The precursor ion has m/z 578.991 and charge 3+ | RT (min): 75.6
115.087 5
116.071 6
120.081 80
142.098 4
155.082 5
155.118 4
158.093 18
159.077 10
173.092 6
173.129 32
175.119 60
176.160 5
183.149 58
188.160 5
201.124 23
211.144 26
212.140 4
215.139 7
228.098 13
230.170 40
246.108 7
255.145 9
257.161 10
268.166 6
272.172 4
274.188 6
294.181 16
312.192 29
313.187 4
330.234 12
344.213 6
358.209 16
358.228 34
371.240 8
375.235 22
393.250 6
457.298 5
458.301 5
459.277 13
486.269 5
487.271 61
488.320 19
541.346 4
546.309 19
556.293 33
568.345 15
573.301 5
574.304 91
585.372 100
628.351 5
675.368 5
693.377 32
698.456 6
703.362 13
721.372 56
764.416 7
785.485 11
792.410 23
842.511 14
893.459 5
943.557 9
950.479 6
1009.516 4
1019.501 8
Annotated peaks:
- F immonium, 120.08
- AT-H2O internal, 155.08
- y(1)-NH3, 158.09
- TG internal, 159.08
- AT internal, 173.09
- SL-CO internal, 173.13
- y(1), 175.12
- LP-CO internal, 183.15
- SL internal, 201.12
- LP internal, 211.14
- IT internal, 215.14
- TGS-H2O internal, 228.10
- cleaved tag, 230.17
- TGS internal, 246.11
- y(2)-NH3, 257.16
- y(2), 274.19
- PIT-H2O internal, 294.18
- PIT internal, 312.19
- a(1), 330.23
- y(3)-NH3, 358.21
- b(1), 358.23
- y(3), 375.24
- y(7)++, 393.25
- a(2), 459.28
- b(2), 487.27
- y(4), 488.32
- a(3), 546.31
- b(3)-H2O, 556.29
- y(5)-NH3, 568.35
- b(3), 574.30
- y(5), 585.37
- a(4), 693.38
- y(6), 698.46
- b(4)-H2O, 703.36
- b(4), 721.37
- a(5), 764.42
- y(7), 785.49
- b(5), 792.41
- y(8), 842.51
- b(6), 893.46
- y(9), 943.56
- b(7), 950.48
- b(8)-H2O, 1019.50
Ranked matches:
1. (+229.16)-QESFATGSLPITVR	0.99
Molecular formula: C74[13C]4H128N19[15N]O24
Monoisotopic mass: 1733.9515 Da
Share of listed intensity explained: 91%
Bond coverage: 13 of 13
Source protein: DNA replication licensing factor Mcm2 (Mcm2, P49735)
Stretches of unproven order: none

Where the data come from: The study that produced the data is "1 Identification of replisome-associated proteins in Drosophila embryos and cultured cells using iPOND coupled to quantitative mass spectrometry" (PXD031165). Source species: Drosophila melanogaster. Conditions of this sample: material: whole embryos; time: 3-5 h after egg laying (post-MZT); extract: iPOND streptavidin pull-down of EdU-labelled nascent chromatin; multiplexed conditions: EdU pulse and thymidine chase replicates. The digestion used trypsin. Fragmentation | HCD.